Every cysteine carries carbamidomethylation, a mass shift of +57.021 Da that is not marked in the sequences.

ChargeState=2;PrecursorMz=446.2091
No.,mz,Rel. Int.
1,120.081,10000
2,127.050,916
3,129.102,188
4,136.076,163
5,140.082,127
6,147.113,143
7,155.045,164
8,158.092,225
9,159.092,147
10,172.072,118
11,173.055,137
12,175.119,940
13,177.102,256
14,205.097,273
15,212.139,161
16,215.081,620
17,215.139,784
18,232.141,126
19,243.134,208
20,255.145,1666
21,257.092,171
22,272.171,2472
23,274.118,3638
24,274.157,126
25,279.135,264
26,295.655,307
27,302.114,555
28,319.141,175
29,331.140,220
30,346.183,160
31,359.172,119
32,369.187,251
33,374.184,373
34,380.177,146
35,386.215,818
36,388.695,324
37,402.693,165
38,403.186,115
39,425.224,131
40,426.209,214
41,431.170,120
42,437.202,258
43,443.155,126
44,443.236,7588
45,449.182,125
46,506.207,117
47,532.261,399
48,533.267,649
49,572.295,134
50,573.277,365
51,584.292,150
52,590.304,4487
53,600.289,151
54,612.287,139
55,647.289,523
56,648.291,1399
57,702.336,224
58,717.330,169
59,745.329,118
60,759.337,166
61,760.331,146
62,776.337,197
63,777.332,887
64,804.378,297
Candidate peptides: unassigned
Measured neutral mass: 890.404 Da

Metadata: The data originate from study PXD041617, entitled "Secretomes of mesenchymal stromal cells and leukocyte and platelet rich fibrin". The sample derives from Homo sapiens. Sample conditions: material: L-PRF conditioned medium; extract: conditioned medium, 3 kDa ultrafiltration. Digestion enzyme: trypsin. Which instrument and fragmentation? LTQ Orbitrap Elite and HCD.